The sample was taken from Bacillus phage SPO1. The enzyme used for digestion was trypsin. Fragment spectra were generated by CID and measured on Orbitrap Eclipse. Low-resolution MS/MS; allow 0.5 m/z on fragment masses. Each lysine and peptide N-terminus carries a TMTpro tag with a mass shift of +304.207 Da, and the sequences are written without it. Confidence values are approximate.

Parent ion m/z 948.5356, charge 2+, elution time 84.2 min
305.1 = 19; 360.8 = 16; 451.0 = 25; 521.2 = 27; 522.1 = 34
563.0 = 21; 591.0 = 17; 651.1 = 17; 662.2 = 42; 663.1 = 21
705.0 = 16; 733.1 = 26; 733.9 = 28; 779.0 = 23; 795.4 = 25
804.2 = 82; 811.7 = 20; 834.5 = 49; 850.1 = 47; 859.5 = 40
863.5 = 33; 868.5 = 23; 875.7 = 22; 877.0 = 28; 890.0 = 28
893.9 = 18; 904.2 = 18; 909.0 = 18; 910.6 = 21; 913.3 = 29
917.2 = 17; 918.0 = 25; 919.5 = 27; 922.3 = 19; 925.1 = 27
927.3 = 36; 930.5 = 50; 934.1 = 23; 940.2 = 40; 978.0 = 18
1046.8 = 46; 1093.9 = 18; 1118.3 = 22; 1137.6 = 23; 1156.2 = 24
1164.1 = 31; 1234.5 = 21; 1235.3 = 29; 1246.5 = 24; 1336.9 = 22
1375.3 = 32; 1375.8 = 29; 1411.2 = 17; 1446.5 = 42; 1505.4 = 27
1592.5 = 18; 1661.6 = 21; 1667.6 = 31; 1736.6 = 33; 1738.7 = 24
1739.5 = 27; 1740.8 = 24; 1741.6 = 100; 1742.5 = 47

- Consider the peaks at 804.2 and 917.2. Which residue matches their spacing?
  A gap of 113.0 fits leucine or isoleucine (L/I), residue mass 113.1.

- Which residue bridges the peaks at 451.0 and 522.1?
  Spacing 71.1 -> alanine (A), residue mass 71.0.

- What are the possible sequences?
  SQAAAALEAEQAK [very high, 99%]

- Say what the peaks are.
  451.0: y1; 522.1: y2; 850.1: y5; 1234.5: y9; 591.0: b3; 662.2: b4; 733.1: b5; 804.2: b6; 917.2: b7; 1246.5: b10; 563.0: a3; 663.1: b4+i